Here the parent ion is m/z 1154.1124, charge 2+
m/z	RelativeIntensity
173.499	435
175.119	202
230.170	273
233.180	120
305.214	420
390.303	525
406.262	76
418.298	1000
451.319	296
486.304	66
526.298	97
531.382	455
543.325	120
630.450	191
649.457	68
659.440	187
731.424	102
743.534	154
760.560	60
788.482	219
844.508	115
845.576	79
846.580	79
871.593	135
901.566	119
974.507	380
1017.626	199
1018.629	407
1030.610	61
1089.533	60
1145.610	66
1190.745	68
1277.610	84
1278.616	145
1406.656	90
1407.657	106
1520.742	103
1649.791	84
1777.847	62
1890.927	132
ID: (tmtpro)-ILQEIESTDTAC(cam)VGPTLR
Confidence: 99%
Modifications: a TMTpro tag on the N-terminus and carbamidomethylation on C12; Molecular formula: C92[13C]7H168N24[15N]2O34S; Theoretical neutral mass: 2306.2113 Da; Intensity explained: 55%; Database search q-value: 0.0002; Protein's organism: Rattus norvegicus; Neutral mass: 2306.210 Da
Annotated peaks: y1 175.119, y4 486.304, y5 543.325, y9 974.507, y10 1089.533, y12 1277.610, y13 1406.656, b1 418.298, b2 531.382, b3 659.440, b4 788.482, b5 901.566, b6 1030.610, y5-NH3 526.298, a1 390.303, tag ion 305.214, y13 M+1 1407.657

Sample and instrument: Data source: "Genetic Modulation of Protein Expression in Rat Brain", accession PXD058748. This one is from Rattus norvegicus. Conditions of this sample: material: whole brain. Digestion: trypsin. Recorded with HCD fragmentation (instrument: Orbitrap Fusion).